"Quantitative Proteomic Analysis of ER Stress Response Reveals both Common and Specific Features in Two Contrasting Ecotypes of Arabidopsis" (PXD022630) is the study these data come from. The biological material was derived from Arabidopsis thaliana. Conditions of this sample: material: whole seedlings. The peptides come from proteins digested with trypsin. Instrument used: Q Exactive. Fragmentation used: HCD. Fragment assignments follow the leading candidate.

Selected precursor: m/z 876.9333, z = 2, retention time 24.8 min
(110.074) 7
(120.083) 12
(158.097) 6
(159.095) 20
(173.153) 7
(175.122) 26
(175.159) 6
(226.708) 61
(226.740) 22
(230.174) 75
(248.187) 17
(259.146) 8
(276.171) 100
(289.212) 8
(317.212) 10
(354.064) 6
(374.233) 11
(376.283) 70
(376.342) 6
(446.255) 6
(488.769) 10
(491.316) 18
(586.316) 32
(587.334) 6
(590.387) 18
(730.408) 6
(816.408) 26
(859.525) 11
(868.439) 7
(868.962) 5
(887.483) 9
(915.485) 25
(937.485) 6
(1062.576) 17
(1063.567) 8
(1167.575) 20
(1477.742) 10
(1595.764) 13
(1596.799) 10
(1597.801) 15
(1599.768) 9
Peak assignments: 175.122 (y1 +R); 276.171 (y2 +T); 937.485 (y7); 1167.575 (y9 +TE); 317.212 (b1 +(tmt)-S); 374.233 (b2 +G); 586.316 (b4 +PD); 816.408 (b6 +TE); 915.485 (b7 +V); 1062.576 (b8 +F); 1477.742 (b11 +WND); 158.097 (y1-NH3); 259.146 (y2-NH3); 289.212 (a1); 887.483 (a7); 868.439 (precursor-NH3(2+)); 120.083 (imm. F); 159.095 (imm. W); 230.174 (cleaved tag); 1063.567 (b8 M+1)
Suggested sequence: (tmt)-SGPDTEVFWNDTR
Probability: 0.99
PTMs: a TMT 6/10/11-plex tag on the N-terminus | Matched intensity: 57% | Cleavages seen: 8 of 12 | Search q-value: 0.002 | Neutral mass: 1751.852 Da | Residues the ladder does not order: P3-D4, T5-E6, W9-D11